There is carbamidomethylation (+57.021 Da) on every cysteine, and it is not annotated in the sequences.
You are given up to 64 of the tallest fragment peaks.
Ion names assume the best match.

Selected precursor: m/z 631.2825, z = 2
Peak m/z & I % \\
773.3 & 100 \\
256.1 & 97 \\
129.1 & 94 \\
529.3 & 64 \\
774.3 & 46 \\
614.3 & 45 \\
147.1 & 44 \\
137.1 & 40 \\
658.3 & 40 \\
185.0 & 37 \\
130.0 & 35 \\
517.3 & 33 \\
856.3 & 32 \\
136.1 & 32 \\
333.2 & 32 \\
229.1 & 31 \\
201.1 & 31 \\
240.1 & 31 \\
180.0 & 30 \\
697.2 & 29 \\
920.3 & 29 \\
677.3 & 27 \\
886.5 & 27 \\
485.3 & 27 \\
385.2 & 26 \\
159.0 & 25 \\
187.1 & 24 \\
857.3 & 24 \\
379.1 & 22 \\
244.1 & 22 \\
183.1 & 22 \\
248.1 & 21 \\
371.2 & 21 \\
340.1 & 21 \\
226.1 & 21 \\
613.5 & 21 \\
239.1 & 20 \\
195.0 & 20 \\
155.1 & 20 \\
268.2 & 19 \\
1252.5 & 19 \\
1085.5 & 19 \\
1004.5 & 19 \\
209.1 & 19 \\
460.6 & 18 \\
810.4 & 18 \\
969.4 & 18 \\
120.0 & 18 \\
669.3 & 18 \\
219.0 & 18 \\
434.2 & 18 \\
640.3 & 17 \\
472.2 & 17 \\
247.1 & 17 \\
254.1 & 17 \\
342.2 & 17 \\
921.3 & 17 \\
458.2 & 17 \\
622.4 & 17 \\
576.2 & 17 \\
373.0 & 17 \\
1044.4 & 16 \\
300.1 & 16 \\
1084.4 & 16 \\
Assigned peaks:
- y1, 185.0
- a2, 201.1
- b2, 229.1
- y2-17, 239.1
- y2, 256.1
- b3, 342.2
- y3, 371.2
- y8^2, 460.6
- y4, 472.2
- y9^2, 517.3
- y5, 529.3
- a5, 576.2
- prec-18^2, 622.4
- y6-18, 640.3
- y6, 658.3
- y7, 773.3
- y7 isotope, 774.3
- y8, 920.3
- y8 isotope, 921.3
Leading candidate: LDLM[Oxidation]DEGTDAR[Label:13C(6)15N(4)]
How sure: very high
Molecular formula: C43[13C]6H82N10[15N]4O22S
Calculated mass: 1260.5532 Da
Cleavages seen: 9 of 10
Measured neutral mass: 1260.550 Da
Residues whose order the peaks leave open: L1-D2

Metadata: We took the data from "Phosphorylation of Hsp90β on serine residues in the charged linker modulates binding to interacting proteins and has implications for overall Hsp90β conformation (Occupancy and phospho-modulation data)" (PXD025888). Sample source (organism): Homo sapiens. Instrument used: Orbitrap Fusion. Expect fragment mass errors of up to 0.5 m/z.